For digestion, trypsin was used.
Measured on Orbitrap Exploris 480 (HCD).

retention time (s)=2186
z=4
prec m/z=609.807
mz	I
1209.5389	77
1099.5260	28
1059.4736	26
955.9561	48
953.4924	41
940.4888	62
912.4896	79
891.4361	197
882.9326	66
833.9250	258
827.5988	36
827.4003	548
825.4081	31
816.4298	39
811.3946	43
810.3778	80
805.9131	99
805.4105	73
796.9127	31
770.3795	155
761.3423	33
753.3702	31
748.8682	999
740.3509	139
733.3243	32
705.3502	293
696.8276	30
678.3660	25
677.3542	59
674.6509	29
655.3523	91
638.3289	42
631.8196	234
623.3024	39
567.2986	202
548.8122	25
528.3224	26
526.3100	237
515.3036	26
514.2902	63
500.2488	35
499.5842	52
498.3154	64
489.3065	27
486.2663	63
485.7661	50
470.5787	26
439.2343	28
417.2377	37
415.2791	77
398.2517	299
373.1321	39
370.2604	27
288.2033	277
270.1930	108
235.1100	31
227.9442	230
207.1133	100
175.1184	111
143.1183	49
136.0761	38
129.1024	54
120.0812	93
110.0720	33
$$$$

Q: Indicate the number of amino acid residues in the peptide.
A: 19 residues in total.

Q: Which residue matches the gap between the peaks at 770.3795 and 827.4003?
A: The gap is 57.0208, which matches glycine (G), residue mass 57.0215.

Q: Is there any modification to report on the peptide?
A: Negative.

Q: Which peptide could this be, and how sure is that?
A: RLQQEDGISFEYHRYPELR (0.99)

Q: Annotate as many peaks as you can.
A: 175.1184 = y1 | 288.2033 = y2 | 514.2902 = y4 | 677.3542 = y5 | 485.7661 = y7^2 | 567.2986 = y8^2 | 631.8196 = y9^2 | 705.3502 = y10^2 | 470.5787 = y10^3 | 748.8682 = y11^2 | 499.5842 = y11^3 | 805.4105 = y12^2 | 833.9250 = y13^2 | 891.4361 = y14^2 | 955.9561 = y15^2 | 270.1930 = b2 | 398.2517 = b3 | 526.3100 = b4 | 655.3523 = b5 | 770.3795 = b6 | 827.4003 = b7 | 940.4888 = b8 | 816.4298 = y6-NH3 | 953.4924 = y7-NH3 | 623.3024 = y9-NH3^2 | 696.8276 = y10-NH3^2 | 740.3509 = y11-NH3^2 | 825.4081 = y13-NH3^2 | 882.9326 = y14-NH3^2 | 638.3289 = b5-NH3 | 810.3778 = b7-NH3 | 370.2604 = a3 | 498.3154 = a4 | 912.4896 = a8 | 207.1133 = internal-SF-CO | 235.1100 = internal-SF | 110.0720 = Imm-H | 120.0812 = Imm-F | 136.0761 = Imm-Y | 805.9131 = y12^2 13C